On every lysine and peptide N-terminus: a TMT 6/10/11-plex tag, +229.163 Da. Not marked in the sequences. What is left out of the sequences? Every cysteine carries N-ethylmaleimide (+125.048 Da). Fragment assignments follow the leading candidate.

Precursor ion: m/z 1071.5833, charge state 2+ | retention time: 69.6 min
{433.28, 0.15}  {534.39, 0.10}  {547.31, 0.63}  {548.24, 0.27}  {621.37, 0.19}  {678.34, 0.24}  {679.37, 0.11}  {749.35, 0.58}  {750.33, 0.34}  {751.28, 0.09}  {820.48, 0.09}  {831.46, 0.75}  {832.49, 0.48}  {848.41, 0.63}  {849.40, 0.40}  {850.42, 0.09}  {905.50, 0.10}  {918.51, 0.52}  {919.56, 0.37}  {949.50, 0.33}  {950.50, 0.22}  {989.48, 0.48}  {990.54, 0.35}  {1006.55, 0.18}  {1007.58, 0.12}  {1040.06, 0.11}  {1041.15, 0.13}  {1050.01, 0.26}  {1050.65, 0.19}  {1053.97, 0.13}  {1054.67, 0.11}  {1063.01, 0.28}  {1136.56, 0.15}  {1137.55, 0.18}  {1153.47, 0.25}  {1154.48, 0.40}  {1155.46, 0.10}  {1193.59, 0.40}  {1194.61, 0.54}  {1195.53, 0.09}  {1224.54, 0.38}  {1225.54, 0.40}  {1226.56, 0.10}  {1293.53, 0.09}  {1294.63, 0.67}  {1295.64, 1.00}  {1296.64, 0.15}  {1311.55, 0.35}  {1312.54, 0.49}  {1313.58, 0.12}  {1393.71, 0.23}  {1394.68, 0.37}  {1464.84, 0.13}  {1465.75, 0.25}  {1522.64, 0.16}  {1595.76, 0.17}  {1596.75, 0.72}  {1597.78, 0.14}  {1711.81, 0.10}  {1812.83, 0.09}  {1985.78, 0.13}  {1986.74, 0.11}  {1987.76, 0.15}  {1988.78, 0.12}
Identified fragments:
  433.28 y2 +GK
  534.39 y3 +T
  621.37 y4 +S
  831.46 y6 +PL
  918.51 y7 +S
  989.48 y8 +A
  1136.56 y9 +F
  1193.59 y10 +G
  1294.63 y11 +T
  1393.71 y12 +V
  1464.84 y13 +A
  1595.76 y14 +M
  547.31 b3 +TTD
  678.34 b4 +M
  749.35 b5 +A
  848.41 b6 +V
  949.50 b7 +T
  1006.55 b8 +G
  1153.47 b9 +F
  1224.54 b10 +A
  1311.55 b11 +S
  1293.53 b11-H2O
  820.48 a6
  548.24 b3 13C
  679.37 b4 13C
  750.33 b5 13C
  832.49 y6 13C
  849.40 b6 13C
  919.56 y7 13C
  950.50 b7 13C
  990.54 y8 13C
  1007.58 b8 13C
Possible peptides: {"TTDMAVTGFASPLSTGK": "99%"}
Formula: C88[13C]8H158N20[15N]2O30S | Intensity explained: 58% | Order not fixed by the main ion series: T1-D3, P12-L13, G16-K17

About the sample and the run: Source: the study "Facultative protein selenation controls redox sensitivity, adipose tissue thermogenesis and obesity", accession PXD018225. The sample was sourced from Mus musculus. Cleavage enzyme: trypsin. MS/MS on LTQ Orbitrap Velos, fragmentation by CID. The fragment scans are low resolution (about ±0.5 m/z).